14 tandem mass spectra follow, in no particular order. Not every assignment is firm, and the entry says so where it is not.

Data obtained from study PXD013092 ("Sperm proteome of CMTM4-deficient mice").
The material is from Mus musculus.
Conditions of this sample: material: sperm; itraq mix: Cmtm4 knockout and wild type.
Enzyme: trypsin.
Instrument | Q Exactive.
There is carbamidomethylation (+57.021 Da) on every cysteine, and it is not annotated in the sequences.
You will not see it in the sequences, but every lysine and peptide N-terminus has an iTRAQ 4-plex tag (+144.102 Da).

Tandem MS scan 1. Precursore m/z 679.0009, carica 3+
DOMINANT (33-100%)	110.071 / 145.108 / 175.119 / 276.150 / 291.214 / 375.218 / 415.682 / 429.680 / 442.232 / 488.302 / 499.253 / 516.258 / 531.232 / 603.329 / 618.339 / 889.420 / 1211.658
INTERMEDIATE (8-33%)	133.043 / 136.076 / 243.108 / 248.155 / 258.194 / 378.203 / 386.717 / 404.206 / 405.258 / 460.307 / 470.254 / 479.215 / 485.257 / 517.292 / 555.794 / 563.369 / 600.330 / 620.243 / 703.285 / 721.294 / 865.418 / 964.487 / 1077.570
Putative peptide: EEGCTHVIVTTACGSLR with an M+1 precursor (fairly confident, 90%)
Chemical formula: C80[13C]3H140N25[15N]O29S2
Explained intensity: 29%
Residues the ladder does not order: E1-C4, T10-L16
Interpreted peaks: 110.071 (imm. H), 133.043 (imm. C(cam)), 145.108 (tag ion), 175.119 (y1+), 429.680 (b6++), 479.215 (b7++), 620.243 (b4+), 703.285 (b5-H2O+), 721.294 (b5+), 865.418 (y8+), 964.487 (y9+), 1077.570 (y10+)

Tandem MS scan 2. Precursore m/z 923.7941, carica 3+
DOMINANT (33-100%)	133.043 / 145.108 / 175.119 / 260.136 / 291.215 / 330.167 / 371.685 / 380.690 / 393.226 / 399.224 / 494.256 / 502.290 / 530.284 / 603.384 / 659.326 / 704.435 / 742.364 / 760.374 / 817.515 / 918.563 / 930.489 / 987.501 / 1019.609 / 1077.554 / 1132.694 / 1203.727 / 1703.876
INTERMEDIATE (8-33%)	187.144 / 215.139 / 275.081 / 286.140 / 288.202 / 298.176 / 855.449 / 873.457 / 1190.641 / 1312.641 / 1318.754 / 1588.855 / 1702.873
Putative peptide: TFHETLNCCGSN[Deamidated]ALTTLTTTILR (fairly confident, 90%)
Chemical formula: C114[13C]3H193N32[15N]O40S2
Mass error: +0.3 ppm
Explained intensity: 77%
Residues the ladder does not order: T1-F2, C8-S11, T19-I21
Interpreted peaks: 133.043 (imm. C(cam)), 145.108 (tag ion), 175.119 (y1+), 187.144 (int. TL-CO), 215.139 (int. TL), 275.081 (int. NC), 288.202 (y2+), 330.167 (b4++), 371.685 (b5-H2O++), 380.690 (b5++), 393.226 (b2+), 494.256 (b7++), 502.290 (a3+), 530.284 (b3+), 603.384 (y5+), 659.326 (b4+), 704.435 (y6+), 742.364 (b5-H2O+), 760.374 (b5+), 817.515 (y7+), 855.449 (b6-H2O+), 873.457 (b6+), 918.563 (y8+), 987.501 (b7+), 1019.609 (y9+), 1132.694 (y10+), 1203.727 (y11+), 1318.754 (y12+)

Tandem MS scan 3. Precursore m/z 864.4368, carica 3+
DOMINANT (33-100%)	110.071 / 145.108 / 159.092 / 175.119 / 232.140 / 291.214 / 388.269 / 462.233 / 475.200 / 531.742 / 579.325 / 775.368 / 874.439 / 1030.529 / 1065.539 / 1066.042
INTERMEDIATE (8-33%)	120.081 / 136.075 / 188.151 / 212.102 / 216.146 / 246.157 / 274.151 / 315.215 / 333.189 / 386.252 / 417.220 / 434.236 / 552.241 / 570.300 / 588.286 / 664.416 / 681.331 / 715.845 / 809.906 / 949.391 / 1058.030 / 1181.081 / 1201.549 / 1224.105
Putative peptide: unknown

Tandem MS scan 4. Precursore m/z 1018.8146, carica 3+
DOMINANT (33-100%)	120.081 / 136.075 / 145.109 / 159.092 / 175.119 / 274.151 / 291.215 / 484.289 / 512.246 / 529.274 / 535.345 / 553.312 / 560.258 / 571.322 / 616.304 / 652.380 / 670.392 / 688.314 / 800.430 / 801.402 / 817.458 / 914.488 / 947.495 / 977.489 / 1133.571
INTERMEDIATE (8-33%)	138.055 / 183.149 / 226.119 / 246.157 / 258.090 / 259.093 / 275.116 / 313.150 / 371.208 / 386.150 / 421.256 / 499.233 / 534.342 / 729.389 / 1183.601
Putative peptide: EPISVFCPCQINDSEWFALSPQER with an M+1 precursor (confident, 98%)
Chemical formula: C132[13C]3H201N34[15N]O42S2
Explained intensity: 70%
Residues the ladder does not order: P8-E15, P21-E23
Interpreted peaks: 120.081 (imm. F), 145.109 (tag ion), 159.092 (imm. W), 175.119 (y1+), 226.119 (int. PQ), 246.157 (a1+), 258.090 (int. CP), 274.151 (b1+), 313.150 (int. SPQ), 371.208 (b2+), 386.150 (int. PCQ), 484.289 (b3+), 499.233 (int. PCQI), 512.246 (y4-NH3+), 529.274 (y4+), 553.312 (b4-H2O+), 571.322 (b4+), 616.304 (y5+), 652.380 (b5-H2O+), 670.392 (b5+), 729.389 (y6+), 800.430 (y7+), 817.458 (b6+), 947.495 (y8+), 977.489 (b7+), 1133.571 (y9+)

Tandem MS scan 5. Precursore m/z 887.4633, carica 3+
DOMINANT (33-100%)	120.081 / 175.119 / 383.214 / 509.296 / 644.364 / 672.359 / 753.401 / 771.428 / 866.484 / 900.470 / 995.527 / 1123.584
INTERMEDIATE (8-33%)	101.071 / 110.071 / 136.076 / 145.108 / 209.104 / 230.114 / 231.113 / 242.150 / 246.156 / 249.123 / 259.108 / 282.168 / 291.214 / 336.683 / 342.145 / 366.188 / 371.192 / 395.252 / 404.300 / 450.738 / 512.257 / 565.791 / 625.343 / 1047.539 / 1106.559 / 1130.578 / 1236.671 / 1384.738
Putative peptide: HLNYVEFTQFLQELQLEHAR with an M+1 precursor (confident, 99%)
Chemical formula: C119[13C]3H183N32[15N]O34
Explained intensity: 93%
Residues the ladder does not order: T8-F10
Interpreted peaks: 101.071 (imm. Q), 110.071 (imm. H), 120.081 (imm. F), 136.076 (imm. Y), 145.108 (tag ion), 175.119 (y1+), 209.104 (int. HA), 230.114 (int. TQ), 231.113 (int. FT-H2O), 242.150 (int. LQ), 246.156 (y2+), 249.123 (int. FT), 282.168 (b1+), 336.683 (b4++), 366.188 (y3-NH3+), 371.192 (int. LQE), 383.214 (y3+), 395.252 (b2+), 450.738 (b6++), 509.296 (b3+), 512.257 (y4+), 565.791 (b8-H2O++), 625.343 (y5+), 644.364 (a4+), 672.359 (b4+), 753.401 (y6+), 771.428 (b5+), 866.484 (y7+), 900.470 (b6+), 995.527 (y8+), 1047.539 (b7+), 1106.559 (y9-NH3+), 1123.584 (y9+), 1130.578 (b8-H2O+), 1236.671 (y10+)

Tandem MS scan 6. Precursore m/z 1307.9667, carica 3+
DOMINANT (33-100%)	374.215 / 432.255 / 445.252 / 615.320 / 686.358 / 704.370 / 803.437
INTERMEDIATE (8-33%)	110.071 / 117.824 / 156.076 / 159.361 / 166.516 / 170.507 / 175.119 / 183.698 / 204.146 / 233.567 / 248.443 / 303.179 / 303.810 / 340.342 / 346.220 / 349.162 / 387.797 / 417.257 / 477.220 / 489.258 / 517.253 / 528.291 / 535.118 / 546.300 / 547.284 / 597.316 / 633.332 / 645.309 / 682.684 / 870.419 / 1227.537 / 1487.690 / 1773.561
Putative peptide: SAAATSAVPAPNHQPEVFCNQIFINNEWHDAVSR (fairly confident, 90%)
Chemical formula: C169[13C]3H257N50[15N]O53S
Mass error: +0.2 ppm
Explained intensity: 82%
Residues the ladder does not order: S1-A2, P9-I22, F23-I24, N25-E27, W28-H29, A31-S33
Interpreted peaks: 110.071 (imm. H), 175.119 (y1+), 204.146 (a1+), 303.179 (b2+), 346.220 (a3+), 349.162 (int. PNH), 374.215 (b3+), 417.257 (a4+), 432.255 (y4+), 445.252 (b4+), 477.220 (int. PNHQ), 517.253 (int. PAPNH), 528.291 (b5-H2O+), 546.300 (b5+), 547.284 (y5+), 615.320 (b6-H2O+), 633.332 (b6+), 645.309 (int. PAPNHQ), 686.358 (b7-H2O+), 704.370 (b7+), 803.437 (b8+), 870.419 (y7+), 1227.537 (y10+), 1487.690 (y12+)

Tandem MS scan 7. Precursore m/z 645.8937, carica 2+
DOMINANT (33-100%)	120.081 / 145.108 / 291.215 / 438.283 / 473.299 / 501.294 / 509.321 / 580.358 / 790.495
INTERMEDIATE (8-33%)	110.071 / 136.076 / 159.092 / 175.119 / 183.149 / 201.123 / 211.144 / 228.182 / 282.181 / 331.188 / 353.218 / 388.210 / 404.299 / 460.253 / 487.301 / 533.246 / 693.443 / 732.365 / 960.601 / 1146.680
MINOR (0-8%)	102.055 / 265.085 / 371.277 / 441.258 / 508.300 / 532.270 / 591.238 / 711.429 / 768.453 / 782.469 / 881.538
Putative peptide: WGLPLAAFK (confident, 99%)
Chemical formula: C59[13C]6H99N13[15N]2O12
Mass error: -0.9 ppm
Explained intensity: 74%
Residues the ladder does not order: none
Interpreted peaks: 120.081 (imm. F), 145.108 (tag ion), 159.092 (imm. W), 183.149 (int. LP-CO), 211.144 (int. LP), 282.181 (int. PLA), 291.215 (y1+), 331.188 (b1+), 353.218 (int. PLAA), 388.210 (b2+), 438.283 (y2+), 473.299 (a3+), 501.294 (b3+), 509.321 (y3+), 580.358 (y4+), 693.443 (y5+), 711.429 (b5+), 782.469 (b6+), 790.495 (y6+), 960.601 (y8+)

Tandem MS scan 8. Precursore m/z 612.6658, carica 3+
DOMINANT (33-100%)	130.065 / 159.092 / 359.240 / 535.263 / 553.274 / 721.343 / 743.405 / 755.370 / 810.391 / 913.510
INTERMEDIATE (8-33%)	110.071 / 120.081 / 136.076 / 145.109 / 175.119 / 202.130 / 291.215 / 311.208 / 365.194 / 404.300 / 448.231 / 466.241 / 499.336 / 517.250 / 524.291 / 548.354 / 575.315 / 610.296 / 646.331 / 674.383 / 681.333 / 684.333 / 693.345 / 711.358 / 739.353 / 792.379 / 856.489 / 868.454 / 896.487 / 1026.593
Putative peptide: GYTSWAIGLS[Dehydrated]VTDLAR (fairly confident, 90%)
Chemical formula: C81[13C]3H130N21[15N]O24
Mass error: +3.1 ppm
Explained intensity: 70%
Residues the ladder does not order: T12-D13, L14-A15
Interpreted peaks: 136.076 (imm. Y), 145.109 (tag ion), 159.092 (imm. W), 175.119 (y1+), 202.130 (b1+), 359.240 (y3+), 365.194 (b2+), 448.231 (b3-H2O+), 466.241 (b3+), 535.263 (b4-H2O+), 553.274 (b4+), 575.315 (y5+), 674.383 (y6+), 711.358 (a5+), 721.343 (b5-H2O+), 739.353 (b5+), 743.405 (y7+), 792.379 (b6-H2O+), 810.391 (b6+), 856.489 (y8+), 896.487 (y9-NH3+), 913.510 (y9+), 1026.593 (y10+)

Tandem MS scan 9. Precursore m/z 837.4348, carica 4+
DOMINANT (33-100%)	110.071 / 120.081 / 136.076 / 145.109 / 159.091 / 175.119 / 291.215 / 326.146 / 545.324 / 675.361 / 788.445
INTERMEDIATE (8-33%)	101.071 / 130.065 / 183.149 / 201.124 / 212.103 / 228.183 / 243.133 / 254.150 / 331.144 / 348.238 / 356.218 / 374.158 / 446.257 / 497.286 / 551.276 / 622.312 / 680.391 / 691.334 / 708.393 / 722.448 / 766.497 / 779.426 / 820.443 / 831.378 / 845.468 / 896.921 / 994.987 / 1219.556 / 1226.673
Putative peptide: GYWASLDASTQTTHELTIPNNLIGCIIGR with an M+1 precursor (fairly confident, 90%)
Chemical formula: C144[13C]3H233N40[15N]O46S
Explained intensity: 56%
Residues the ladder does not order: G1-W3, S5-E15, L16-I18, P19-L22, G24-G28
Interpreted peaks: 101.071 (imm. Q), 110.071 (imm. H), 136.076 (imm. Y), 145.109 (tag ion), 159.091 (imm. W), 175.119 (y1+), 201.124 (int. SL), 212.103 (int. PN), 243.133 (int. EL), 326.146 (int. PNN), 331.144 (int. IGC), 551.276 (b3+), 622.312 (b4+), 675.361 (y6+), 691.334 (b5-H2O+), 788.445 (y7+), 896.921 (b15++), 994.987 (b17-H2O++), 1226.673 (y11+)

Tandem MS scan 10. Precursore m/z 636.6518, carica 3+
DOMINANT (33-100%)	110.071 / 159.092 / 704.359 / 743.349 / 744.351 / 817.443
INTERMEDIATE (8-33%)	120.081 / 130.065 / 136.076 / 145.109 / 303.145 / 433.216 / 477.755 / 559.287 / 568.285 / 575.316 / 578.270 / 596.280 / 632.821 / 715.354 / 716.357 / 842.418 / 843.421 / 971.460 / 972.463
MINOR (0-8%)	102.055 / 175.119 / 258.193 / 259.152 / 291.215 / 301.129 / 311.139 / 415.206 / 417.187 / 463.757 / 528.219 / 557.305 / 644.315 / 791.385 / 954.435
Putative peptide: ITSEELHYFVQNHF (confident, 99%)
Chemical formula: C86[13C]3H126N21[15N]O25
Mass error: +0.0 ppm
Explained intensity: 49%
Residues the ladder does not order: T2-E4, V10-Q11, H13-F14
Interpreted peaks: 102.055 (imm. E), 110.071 (imm. H), 120.081 (imm. F), 136.076 (imm. Y), 145.109 (tag ion), 258.193 (b1+), 301.129 (int. HY), 303.145 (y2+), 311.139 (int. YF), 417.187 (y3+), 477.755 (b7++), 528.219 (y4-NH3+), 557.305 (b4-H2O+), 559.287 (b8++), 575.316 (b4+), 632.821 (b9++), 644.315 (y5+), 704.359 (b5+), 791.385 (y6+), 817.443 (b6+)

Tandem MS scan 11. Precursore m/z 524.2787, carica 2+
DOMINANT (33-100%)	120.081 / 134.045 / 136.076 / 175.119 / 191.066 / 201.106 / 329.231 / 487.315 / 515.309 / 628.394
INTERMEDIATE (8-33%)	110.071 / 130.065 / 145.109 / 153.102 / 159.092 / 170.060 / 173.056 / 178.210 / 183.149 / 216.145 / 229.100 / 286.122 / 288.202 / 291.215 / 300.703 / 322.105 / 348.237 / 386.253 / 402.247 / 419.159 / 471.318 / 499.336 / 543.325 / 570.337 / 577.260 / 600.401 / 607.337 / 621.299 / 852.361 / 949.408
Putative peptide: ALWLPMGD with an M+1 precursor (confident, 99%)
Chemical formula: C46[13C]3H75N10[15N]O12S
Explained intensity: 59%
Residues the ladder does not order: none
Interpreted peaks: 134.045 (y1+), 145.109 (tag ion), 159.092 (imm. W), 173.056 (y2-H2O+), 191.066 (y2+), 201.106 (int. PM-CO), 216.145 (b1+), 229.100 (int. PM), 286.122 (int. PMG), 322.105 (y3+), 329.231 (b2+), 419.159 (y4+), 487.315 (a3+), 515.309 (b3+), 600.401 (a4+), 628.394 (b4+)

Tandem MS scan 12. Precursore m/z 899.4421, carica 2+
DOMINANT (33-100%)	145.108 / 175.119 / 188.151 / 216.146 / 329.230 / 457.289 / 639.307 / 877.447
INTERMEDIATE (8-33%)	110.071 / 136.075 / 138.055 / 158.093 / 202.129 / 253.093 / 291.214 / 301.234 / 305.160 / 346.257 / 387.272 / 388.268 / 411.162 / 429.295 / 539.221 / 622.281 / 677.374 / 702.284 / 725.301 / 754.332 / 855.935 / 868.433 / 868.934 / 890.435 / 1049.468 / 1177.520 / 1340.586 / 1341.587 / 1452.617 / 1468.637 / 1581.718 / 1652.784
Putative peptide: AIQYGASAHDWMFR with an M+1 precursor (confident, 99%)
Chemical formula: C79[13C]3H117N22[15N]O21S
Explained intensity: 73%
Residues the ladder does not order: S7-H9, W11-F13
Interpreted peaks: 110.071 (imm. H), 136.075 (imm. Y), 145.108 (tag ion), 158.093 (y1-NH3+), 175.119 (y1+), 188.151 (a1+), 216.146 (b1+), 253.093 (int. HD), 301.234 (a2+), 305.160 (y2-NH3+), 329.230 (b2+), 411.162 (int. SAHD), 429.295 (a3+), 457.289 (b3+), 622.281 (y4-NH3+), 639.307 (y4+), 677.374 (b5+), 754.332 (y5+), 1049.468 (y8+), 1177.520 (y10+), 1340.586 (y11+), 1341.587 (y11+ isotope), 1468.637 (y12+), 1581.718 (y13+)

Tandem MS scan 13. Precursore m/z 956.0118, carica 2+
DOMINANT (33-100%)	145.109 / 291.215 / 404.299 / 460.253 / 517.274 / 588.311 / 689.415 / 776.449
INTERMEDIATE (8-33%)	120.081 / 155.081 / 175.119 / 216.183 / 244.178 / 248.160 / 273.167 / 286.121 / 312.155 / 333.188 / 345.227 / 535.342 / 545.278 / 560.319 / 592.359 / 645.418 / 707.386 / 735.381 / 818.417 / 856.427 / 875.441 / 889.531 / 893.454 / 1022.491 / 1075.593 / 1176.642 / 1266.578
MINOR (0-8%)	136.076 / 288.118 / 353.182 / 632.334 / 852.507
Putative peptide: VTN[Deamidated]GAFTGEISPGMIK (confident, 99%)
Chemical formula: C79[13C]6H139N19[15N]2O26S
Mass error: +1.4 ppm
Explained intensity: 82%
Residues the ladder does not order: none
Interpreted peaks: 120.081 (imm. F), 145.109 (tag ion), 155.081 (int. PG), 216.183 (a1+), 244.178 (b1+), 286.121 (int. PGM), 288.118 (int. TGE), 291.215 (y1+), 345.227 (b2+), 404.299 (y2+), 460.253 (b3+), 517.274 (b4+), 535.342 (y3+), 560.319 (a5+), 588.311 (b5+), 592.359 (y4+), 689.415 (y5+), 707.386 (a6+), 735.381 (b6+), 776.449 (y6+), 818.417 (b7-H2O+), 875.441 (b8-H2O+), 889.531 (y7+), 893.454 (b8+), 1022.491 (b9+), 1075.593 (y9+), 1176.642 (y10+)

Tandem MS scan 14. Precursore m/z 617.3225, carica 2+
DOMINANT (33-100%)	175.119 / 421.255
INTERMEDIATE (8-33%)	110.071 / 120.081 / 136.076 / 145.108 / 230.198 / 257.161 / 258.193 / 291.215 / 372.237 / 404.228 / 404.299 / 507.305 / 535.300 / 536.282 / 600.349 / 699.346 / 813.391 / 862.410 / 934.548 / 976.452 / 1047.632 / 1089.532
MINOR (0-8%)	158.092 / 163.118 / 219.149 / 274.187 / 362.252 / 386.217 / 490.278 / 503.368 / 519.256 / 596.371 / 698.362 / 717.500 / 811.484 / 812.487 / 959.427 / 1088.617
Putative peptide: INYYN[Deamidated]FVR (confident, 99%)
Chemical formula: C56[13C]3H84N13[15N]O15
Mass error: -0.6 ppm
Explained intensity: 69%
Residues the ladder does not order: none
Interpreted peaks: 120.081 (imm. F), 136.076 (imm. Y), 145.108 (tag ion), 158.092 (y1-NH3+), 175.119 (y1+), 230.198 (a1+), 257.161 (y2-NH3+), 258.193 (b1+), 274.187 (y2+), 372.237 (b2+), 404.228 (y3-NH3+), 421.255 (y3+), 507.305 (a3+), 519.256 (y4-NH3+), 535.300 (b3+), 536.282 (y4+), 698.362 (b4+), 699.346 (y5+), 813.391 (b5+), 862.410 (y6+), 959.427 (y7-NH3+), 976.452 (y7+)